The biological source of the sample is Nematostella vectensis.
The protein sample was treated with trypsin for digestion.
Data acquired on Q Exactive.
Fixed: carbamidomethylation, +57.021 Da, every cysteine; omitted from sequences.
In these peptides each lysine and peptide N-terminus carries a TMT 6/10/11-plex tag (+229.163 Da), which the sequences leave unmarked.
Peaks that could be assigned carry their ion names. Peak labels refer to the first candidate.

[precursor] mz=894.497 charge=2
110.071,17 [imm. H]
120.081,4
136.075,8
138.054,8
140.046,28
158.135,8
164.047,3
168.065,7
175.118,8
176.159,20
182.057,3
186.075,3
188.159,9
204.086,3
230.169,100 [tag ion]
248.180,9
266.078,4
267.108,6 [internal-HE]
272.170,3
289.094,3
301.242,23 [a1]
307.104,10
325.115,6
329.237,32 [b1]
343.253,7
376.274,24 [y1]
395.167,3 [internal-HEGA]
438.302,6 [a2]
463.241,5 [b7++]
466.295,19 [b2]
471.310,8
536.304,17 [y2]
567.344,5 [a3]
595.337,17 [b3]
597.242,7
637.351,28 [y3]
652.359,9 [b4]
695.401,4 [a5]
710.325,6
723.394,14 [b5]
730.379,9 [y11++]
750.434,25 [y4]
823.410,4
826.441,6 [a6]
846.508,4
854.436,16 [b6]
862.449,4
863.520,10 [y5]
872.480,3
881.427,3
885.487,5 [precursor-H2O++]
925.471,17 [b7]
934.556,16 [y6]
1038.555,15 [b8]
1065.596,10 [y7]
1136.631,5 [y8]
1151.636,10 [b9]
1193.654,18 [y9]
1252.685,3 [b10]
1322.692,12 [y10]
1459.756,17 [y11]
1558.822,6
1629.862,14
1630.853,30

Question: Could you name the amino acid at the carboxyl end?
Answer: Lysine, i.e. K.

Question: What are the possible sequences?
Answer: {"VHEGAMAIITCK": 0.99}

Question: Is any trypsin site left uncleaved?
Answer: It has none.

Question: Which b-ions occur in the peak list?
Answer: b1, b2, b3, b4, b5, b6, b7, b8, b9 and b10.

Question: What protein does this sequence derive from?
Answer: Perl (perl, A0A0F6QLW1), residues 1271 to 1282.

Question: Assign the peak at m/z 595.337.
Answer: m/z 595.337 is labelled b3, which refers to the first 3 residues (VHE), charge 1+.